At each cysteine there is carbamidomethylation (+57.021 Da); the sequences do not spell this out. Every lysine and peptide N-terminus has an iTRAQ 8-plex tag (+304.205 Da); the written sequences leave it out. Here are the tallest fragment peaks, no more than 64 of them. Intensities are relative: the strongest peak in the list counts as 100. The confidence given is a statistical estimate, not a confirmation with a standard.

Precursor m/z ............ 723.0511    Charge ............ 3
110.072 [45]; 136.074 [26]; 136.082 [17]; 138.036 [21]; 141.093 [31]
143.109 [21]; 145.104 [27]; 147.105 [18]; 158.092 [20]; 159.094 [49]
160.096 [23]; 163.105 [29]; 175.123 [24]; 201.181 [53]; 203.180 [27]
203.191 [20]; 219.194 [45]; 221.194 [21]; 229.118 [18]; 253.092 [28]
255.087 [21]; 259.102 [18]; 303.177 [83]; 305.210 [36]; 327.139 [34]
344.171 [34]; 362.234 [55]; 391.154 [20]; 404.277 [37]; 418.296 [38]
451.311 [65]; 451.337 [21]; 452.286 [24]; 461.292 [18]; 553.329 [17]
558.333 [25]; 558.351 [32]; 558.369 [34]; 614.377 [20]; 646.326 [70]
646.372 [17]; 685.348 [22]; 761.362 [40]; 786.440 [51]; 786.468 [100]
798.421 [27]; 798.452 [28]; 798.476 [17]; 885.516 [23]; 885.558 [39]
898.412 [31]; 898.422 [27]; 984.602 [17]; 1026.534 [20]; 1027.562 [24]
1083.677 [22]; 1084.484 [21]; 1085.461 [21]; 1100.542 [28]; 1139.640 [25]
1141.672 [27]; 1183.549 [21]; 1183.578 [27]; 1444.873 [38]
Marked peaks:
* 646.326 = y5
* 761.362 = y6
* 898.412 = y7
* 1084.484 = y8
* 1183.578 = y9
* 362.234 = b1
* 558.351 = b3
* 786.468 = b5
* 984.602 = b7
* 1083.677 = b8
* 158.092 = y1-NH3
* 344.171 = y2-NH3
* 110.072 = immonium H
* 159.094 = immonium W
* 305.210 = intact tag
Peptide call: GPVIDVVVWHDGEVWR (99%)
Intensity explained: 30%; Backbone bonds with an ion: 8 of 15; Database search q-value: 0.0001; Order not shown by the fragments: P2-V3, I4-D5, G12-R16

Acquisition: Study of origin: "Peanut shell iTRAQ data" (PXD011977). organism=Arachis hypogaea. The sample: run type: fraction series; material: shell; extract: high-pH reversed-phase peptide fraction; itraq channels: mixed treatment conditions. The sample was digested using trypsin. Instrument: TripleTOF 5600.